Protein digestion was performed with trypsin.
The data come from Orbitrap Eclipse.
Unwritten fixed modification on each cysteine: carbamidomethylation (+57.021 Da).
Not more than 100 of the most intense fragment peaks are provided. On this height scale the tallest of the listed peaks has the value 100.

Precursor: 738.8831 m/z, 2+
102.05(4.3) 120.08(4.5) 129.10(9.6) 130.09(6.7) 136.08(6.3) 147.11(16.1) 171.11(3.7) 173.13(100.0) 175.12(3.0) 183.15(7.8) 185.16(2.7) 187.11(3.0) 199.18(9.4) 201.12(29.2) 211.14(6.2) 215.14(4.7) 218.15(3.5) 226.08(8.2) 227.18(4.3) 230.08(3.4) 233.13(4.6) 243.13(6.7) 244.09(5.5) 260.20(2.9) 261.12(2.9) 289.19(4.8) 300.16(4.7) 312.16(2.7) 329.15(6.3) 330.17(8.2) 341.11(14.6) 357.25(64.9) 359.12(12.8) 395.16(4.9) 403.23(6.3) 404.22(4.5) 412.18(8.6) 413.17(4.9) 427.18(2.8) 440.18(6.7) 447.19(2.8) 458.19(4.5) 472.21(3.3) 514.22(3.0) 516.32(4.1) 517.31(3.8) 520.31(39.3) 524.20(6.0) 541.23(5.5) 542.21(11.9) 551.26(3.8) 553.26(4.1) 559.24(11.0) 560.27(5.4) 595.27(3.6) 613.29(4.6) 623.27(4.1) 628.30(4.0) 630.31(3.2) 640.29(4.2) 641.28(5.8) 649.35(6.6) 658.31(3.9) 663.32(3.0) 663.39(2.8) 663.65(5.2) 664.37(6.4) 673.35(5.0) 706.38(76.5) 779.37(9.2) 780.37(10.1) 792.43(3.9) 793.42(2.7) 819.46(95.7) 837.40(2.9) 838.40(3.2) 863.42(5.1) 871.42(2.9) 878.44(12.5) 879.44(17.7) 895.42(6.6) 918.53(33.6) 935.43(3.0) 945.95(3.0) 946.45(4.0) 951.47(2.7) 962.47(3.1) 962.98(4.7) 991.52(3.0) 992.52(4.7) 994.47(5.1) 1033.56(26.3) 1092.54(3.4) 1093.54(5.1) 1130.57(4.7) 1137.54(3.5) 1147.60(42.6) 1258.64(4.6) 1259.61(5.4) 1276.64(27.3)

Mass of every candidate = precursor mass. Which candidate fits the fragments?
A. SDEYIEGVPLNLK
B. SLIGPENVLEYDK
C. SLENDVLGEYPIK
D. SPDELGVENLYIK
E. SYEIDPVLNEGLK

Chosen: C (SLENDVLGEYPIK). b and y ions with a match: 2 for A, 3 for B, 15 for C, 2 for D and 2 for E.

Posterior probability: 99%
Peak labels:
m/z 173.13: a2
m/z 819.46: y7
m/z 706.38: y6
m/z 357.25: y3
m/z 1147.60: y10
m/z 520.31: y4
m/z 918.53: y8
m/z 201.12: b2
m/z 1276.64: y11
m/z 1033.56: y9
m/z 147.11: y1
m/z 341.11: internal END-H2O
m/z 359.12: internal END
m/z 542.21: b5-NH3
m/z 559.24: b5
m/z 129.10: y1-H2O
m/z 226.08: internal EN-H2O
m/z 330.17: b3
m/z 183.15: internal PI-CO
m/z 243.13: internal LE
m/z 130.09: y1-NH3
m/z 649.35: y5
m/z 329.15: internal NDV
m/z 136.08: immonium Y
m/z 211.14: internal PI
m/z 641.28: b6-NH3
m/z 244.09: internal EN
m/z 541.23: b5-H2O
m/z 1259.61: y11-NH3
m/z 1130.57: y10-NH3
m/z 215.14: internal LE-CO
m/z 1258.64: y11-H2O
m/z 458.19: internal ENDV
m/z 102.05: immonium E
m/z 640.29: b6-H2O
m/z 658.31: b6
m/z 230.08: internal ND
m/z 472.21: internal LEND
m/z 630.31: y11-NH3(2+)
m/z 260.20: y2
m/z 261.12: internal YP
m/z 427.18: b4-NH3
m/z 447.19: internal GEYP
m/z 312.16: b3-H2O
Probably mixed in: LGEHNIDVLEGNEQFINAAK (3+, m/z 737.71): b2 171.11, y2 218.15, y3 289.19, b3 300.16, y4 403.23, y5 516.32, b5 551.26, y6 663.39, b7 779.37, b8 878.44, b9 991.52